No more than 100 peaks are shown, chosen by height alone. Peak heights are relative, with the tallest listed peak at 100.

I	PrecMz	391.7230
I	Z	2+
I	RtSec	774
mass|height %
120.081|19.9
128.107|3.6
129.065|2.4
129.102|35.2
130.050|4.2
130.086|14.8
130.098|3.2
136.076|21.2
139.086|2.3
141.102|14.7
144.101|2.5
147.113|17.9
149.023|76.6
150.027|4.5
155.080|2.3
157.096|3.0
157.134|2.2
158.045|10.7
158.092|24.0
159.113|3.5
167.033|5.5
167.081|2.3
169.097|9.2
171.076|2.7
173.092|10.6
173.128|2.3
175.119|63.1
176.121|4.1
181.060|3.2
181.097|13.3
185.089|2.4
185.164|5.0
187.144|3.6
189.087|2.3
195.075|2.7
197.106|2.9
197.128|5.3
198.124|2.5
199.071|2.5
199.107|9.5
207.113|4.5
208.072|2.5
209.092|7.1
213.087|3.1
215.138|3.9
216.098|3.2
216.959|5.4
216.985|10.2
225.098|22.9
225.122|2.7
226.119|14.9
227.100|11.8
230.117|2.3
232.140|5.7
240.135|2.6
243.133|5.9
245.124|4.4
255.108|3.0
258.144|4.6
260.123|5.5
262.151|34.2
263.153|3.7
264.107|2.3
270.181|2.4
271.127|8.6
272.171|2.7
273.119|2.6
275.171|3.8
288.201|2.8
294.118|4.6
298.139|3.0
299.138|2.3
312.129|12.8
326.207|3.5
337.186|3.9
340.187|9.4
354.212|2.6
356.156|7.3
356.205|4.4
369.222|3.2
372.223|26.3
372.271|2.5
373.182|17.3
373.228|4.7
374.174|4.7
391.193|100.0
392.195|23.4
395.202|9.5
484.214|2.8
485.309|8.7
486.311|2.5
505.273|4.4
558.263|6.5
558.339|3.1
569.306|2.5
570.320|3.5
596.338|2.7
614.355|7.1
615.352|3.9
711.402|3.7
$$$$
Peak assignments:
m/z 129.102: y1-H2O
m/z 130.086: y1-NH3
m/z 141.102: a2
m/z 147.113: y1
m/z 169.097: b2
m/z 258.144: y2-NH3
m/z 275.171: y2
m/z 298.139: b3
m/z 354.212: y3-H2O
m/z 356.205: y6²⁺
m/z 372.223: y3
m/z 373.228: y3 M+1
m/z 485.309: y4
m/z 486.311: y4 M+1
m/z 596.338: y5-H2O
m/z 614.355: y5
m/z 711.402: y6
Candidates, best first:
* APELPQK (0.99)
Molecular formula: C35H59N9O11; Calculated monoisotopic mass: 781.4334 Da; Mass error: -2.5 ppm; Share of listed intensity explained: 18%; Bond coverage: 6 of 6; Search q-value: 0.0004; Measured neutral mass: 781.431 Da

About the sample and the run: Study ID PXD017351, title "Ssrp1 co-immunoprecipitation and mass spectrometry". Derived from Mus musculus. Anti-HA magnetic bead immunoprecipitation from cell lysates, SDS elution, SDS-PAGE, digestion and labelling; EASY-nLC 1200 coupled to Q Exactive HF-X; searched with Proteome Discoverer 2.2. The peptides come from proteins digested with trypsin. The fragmentation method was HCD.